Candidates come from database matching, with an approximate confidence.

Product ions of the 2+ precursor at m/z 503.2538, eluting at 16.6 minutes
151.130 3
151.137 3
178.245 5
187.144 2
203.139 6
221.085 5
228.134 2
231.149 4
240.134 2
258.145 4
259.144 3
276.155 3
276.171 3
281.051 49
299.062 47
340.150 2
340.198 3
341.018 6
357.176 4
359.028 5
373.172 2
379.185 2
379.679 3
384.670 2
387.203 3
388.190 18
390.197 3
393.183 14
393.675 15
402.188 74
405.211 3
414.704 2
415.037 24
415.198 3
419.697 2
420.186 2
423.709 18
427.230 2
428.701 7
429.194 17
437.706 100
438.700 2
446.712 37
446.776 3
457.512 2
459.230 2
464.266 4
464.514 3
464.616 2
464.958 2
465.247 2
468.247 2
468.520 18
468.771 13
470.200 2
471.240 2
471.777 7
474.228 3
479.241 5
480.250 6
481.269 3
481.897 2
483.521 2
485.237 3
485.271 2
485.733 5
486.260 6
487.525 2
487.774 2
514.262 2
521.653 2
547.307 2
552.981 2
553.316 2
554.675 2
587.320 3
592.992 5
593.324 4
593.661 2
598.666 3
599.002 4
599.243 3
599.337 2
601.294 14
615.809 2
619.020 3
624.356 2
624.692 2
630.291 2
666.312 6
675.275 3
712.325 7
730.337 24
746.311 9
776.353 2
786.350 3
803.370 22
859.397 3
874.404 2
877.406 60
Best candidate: KFESSSHAI
Confidence in the match: confident
Elemental formula: C44H68N12O15 | Explained intensity: 50% | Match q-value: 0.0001 | Taxon: Homo sapiens | Neutral mass: 1004.493 Da
Ions assigned: 203.139 is y2; 259.144 is b2-NH3; 276.171 is b2; 340.198 is y3; 387.203 is b3-H2O; 388.190 is b3-NH3; 393.183 is b7-H2O^2; 393.675 is b7-NH3^2; 402.188 is b7^2; 405.211 is b3; 427.230 is y4; 428.701 is b8-H2O^2; 429.194 is b8-NH3^2; 437.706 is b8^2; 514.262 is y5; 601.294 is y6; 666.312 is b6; 712.325 is y7-H2O; 730.337 is y7; 803.370 is b7; 859.397 is y8-H2O; 874.404 is b8; 877.406 is y8

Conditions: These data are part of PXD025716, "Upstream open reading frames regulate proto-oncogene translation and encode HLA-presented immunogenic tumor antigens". In terms of species, the sample is from Homo sapiens. Sample conditions: material: CD34-enriched hematopoietic progenitor cells from mobilized blood; clinical group: benign (no hematological malignancy); extract: HLA class I peptides (W6/32 immunoaffinity); method: nano-LC-MS/MS, Orbitrap Fusion Lumos, CID, positive. No protease was used to prepare these peptides. The experiment used CID for fragmentation.